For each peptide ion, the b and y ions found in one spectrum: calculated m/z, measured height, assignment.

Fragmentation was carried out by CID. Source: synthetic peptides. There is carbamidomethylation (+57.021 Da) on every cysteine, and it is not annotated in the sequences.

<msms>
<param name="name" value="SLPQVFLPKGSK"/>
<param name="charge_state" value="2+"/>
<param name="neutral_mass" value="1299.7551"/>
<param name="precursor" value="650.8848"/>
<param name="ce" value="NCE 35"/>
<mass>201.123 234.145 291.166 298.176 315.203 419.261 426.235 438.271 502.300 516.314 525.303 534.316 550.827 577.832 607.369 629.398 672.372 776.466 785.456 875.535 882.508 1003.594 1010.603 1067.625 1100.646 1154.657</mass>
<rel_int>2 1 5 1 1 2 5 3 4 49 17 2 1000 1 4 29 6 84 11 49 1 7 2 2 35 3</rel_int>
<assignment>"b2" "y2" "y3" "b3" "y6^2" "y4" "b4" "y8^2" "y9^2" "y5" "b5" "b10^2" "y10^2" "b11^2" "y11^2" "y6" "b6" "y7" "b7" "y8" "b8" "y9" "b9" "b10" "y10" "b11"</assignment>
</msms>

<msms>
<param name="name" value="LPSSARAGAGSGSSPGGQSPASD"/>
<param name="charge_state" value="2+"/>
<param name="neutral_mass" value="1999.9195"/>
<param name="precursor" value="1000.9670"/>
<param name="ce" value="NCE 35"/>
<mass>292.114 298.176 385.208 389.167 456.245 476.199 478.251 604.257 612.346 642.321 661.279 683.383 699.342 718.300 740.405 763.371 806.887 808.867 811.442 815.353 855.414 868.464 890.932 895.899 902.385 934.448 944.425 955.496 989.417 1012.517 1046.438 1099.549 1133.471 1186.581 1190.492 1261.529 1283.634 1318.551 1340.655 1389.588 1397.677 1525.735 1545.689 1612.767 1616.726 1703.758 1790.790</mass>
<rel_int>3 5 3 211 10 138 7 14 113 1 25 94 6 26 62 45 107 7 221 1000 34 110 283 52 193 193 206 155 25 73 84 198 51 871 130 46 18 82 87 77 79 290 45 380 17 25 31</rel_int>
<assignment>"y3" "b3" "b4" "y4" "b5" "y5" "b11^2" "y6" "b6" "b15^2" "y7" "b7" "b17^2" "y8" "b8" "b18^2" "b19^2" "y19^2" "b9" "y9" "b20^2" "b10" "b21^2" "y21^2" "y10" "b22^2" "y22^2" "b11" "y11" "b12" "y12" "b13" "y13" "b14" "y14" "y15" "b15" "y16" "b16" "y17" "b17" "b18" "y18" "b19" "y19" "y20" "y21"</assignment>
</msms>

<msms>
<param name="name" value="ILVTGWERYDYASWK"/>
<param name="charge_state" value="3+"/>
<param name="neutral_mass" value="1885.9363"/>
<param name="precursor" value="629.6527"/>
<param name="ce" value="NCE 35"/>
<mass>227.175 326.244 327.666 333.192 385.179 420.224 427.292 478.272 484.313 491.261 544.762 559.803 609.283 617.317 654.325 670.392 698.848 702.323 730.833 734.367 769.352 777.883 781.357 799.435 830.891 887.433 932.415 955.536 1088.516 1233.626 1554.759</mass>
<rel_int>54 15 3 1 4 1 9 5 3 3 7 4 14 10 8 2 3 26 99 1 5 1 259 1 1000 91 4 1 1 1 1</rel_int>
<assignment>"b2" "b3" "y5^2" "y2" "y6^2" "y3" "b4" "b8^2" "b5" "y4" "y8^2" "b9^2" "y9^2" "b10^2" "y5" "b6" "b11^2" "y10^2" "y11^2" "b12^2" "y6" "b13^2" "y12^2" "b7" "y13^2" "y14^2" "y7" "b8" "y8" "b10" "b13"</assignment>
</msms>

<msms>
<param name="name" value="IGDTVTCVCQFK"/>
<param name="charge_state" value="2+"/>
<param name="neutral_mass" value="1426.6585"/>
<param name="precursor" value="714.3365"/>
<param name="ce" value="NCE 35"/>
<mass>286.140 294.181 387.187 421.188 422.240 471.712 486.256 521.246 571.770 582.270 587.304 629.284 657.794 681.339 747.334 841.370 846.403 942.417 1006.433 1041.486 1134.492 1142.533 1257.560 1281.560 1314.582</mass>
<rel_int>62 40 50 3 42 9 130 11 18 265 37 20 20 146 23 296 64 1000 24 153 35 54 16 38 24</rel_int>
<assignment>"b3" "y2" "b4" "y6^2" "y3" "y7^2" "b5" "y8^2" "y9^2" "y4" "b6" "y10^2" "y11^2" "y5" "b7" "y6" "b8" "y7" "b9" "y8" "b10" "y9" "y10" "b11" "y11"</assignment>
</msms>

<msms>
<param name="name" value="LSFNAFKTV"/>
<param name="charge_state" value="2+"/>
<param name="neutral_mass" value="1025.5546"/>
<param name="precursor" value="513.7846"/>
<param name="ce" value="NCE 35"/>
<mass>201.123 219.134 283.171 340.192 347.229 348.192 404.721 413.727 455.245 457.243 462.235 494.297 533.272 565.334 679.377 680.340 808.435 826.446 909.483 913.478</mass>
<rel_int>459 693 19 11 578 120 130 750 607 48 246 979 338 569 730 645 884 1000 628 268</rel_int>
<assignment>"b2" "y2" "y5^2" "y6^2" "y3" "b3" "b7^2" "y7^2" "b8^2" "y8^2" "b4" "y4" "b5" "y5" "y6" "b6" "b7" "y7" "b8" "y8"</assignment>
</msms>

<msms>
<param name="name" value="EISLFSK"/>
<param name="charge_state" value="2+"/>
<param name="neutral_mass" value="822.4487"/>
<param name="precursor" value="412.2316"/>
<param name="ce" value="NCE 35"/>
<mass>147.113 234.145 243.134 291.168 330.166 347.710 381.213 443.250 494.297 581.329 590.318 677.350 694.413</mass>
<rel_int>20 461 31 55 2 3 1000 1 107 309 3 2 1</rel_int>
<assignment>"y1" "y2" "b2" "y5^2" "b3" "y6^2" "y3" "b4" "y4" "y5" "b5" "b6" "y6"</assignment>
</msms>

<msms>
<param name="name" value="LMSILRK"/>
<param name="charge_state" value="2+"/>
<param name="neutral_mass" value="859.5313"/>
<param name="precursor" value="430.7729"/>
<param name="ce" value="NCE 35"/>
<mass>245.132 265.195 303.214 332.164 357.720 416.298 445.248 529.382 558.332 616.414 714.433 747.455</mass>
<rel_int>182 4 64 62 42 176 9 142 4 1000 91 99</rel_int>
<assignment>"b2" "y4^2" "y2" "b3" "b6^2" "y3" "b4" "y4" "b5" "y5" "b6" "y6"</assignment>
</msms>

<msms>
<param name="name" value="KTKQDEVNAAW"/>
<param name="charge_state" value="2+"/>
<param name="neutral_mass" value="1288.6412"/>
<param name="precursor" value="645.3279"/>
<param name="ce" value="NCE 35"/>
<mass>205.097 230.150 276.134 301.169 347.171 358.245 365.690 415.224 461.214 472.246 486.303 507.764 543.283 560.283 581.280 601.330 689.325 730.373 804.352 829.441 932.411 943.484 1014.521 1060.506 1085.559 1161.553</mass>
<rel_int>92 54 117 3 25 25 1 14 84 71 97 177 1000 26 5 208 32 114 10 225 17 94 175 28 205 73</rel_int>
<assignment>"y1" "b2" "y2" "b5^2" "y3" "b3" "b6^2" "b7^2" "y4" "b8^2" "b4" "b9^2" "b10^2" "y5" "y10^2" "b5" "y6" "b6" "y7" "b7" "y8" "b8" "b9" "y9" "b10" "y10"</assignment>
</msms>

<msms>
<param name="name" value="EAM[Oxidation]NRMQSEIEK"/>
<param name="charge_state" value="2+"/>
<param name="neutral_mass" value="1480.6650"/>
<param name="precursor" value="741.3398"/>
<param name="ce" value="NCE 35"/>
<mass>276.155 348.122 367.190 375.157 389.239 439.186 462.165 482.702 510.761 518.282 547.224 603.766 605.314 618.266 668.287 676.818 733.373 749.307 864.413 877.365 964.398 1020.514 1093.440 1206.524 1281.593 1335.567</mass>
<rel_int>124 16 65 25 423 49 16 156 12 87 167 96 199 483 172 1000 573 44 57 185 95 12 426 441 19 335</rel_int>
<assignment>"y2" "b3" "y6^2" "b6^2" "y3" "b7^2" "b4" "b8^2" "y8^2" "y4" "b9^2" "b10^2" "y5" "b5" "b11^2" "y11^2" "y6" "b6" "y7" "b7" "b8" "y8" "b9" "b10" "y10" "b11"</assignment>
</msms>

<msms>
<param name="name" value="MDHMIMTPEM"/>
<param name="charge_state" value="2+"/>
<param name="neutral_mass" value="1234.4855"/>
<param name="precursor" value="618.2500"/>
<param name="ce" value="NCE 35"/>
<mass>247.075 279.101 376.154 380.153 384.134 477.201 495.216 515.174 543.724 608.242 628.258 721.326 759.299 852.366 860.346 957.399 989.425 1086.442 1104.452</mass>
<rel_int>5 33 901 6 13 408 7 201 417 71 128 36 436 10 1000 31 4 153 5</rel_int>
<assignment>"b2" "y2" "y3" "b6^2" "b3" "y4" "y8^2" "b4" "b9^2" "y5" "b5" "y6" "b6" "y7" "b7" "b8" "y8" "b9" "y9"</assignment>
</msms>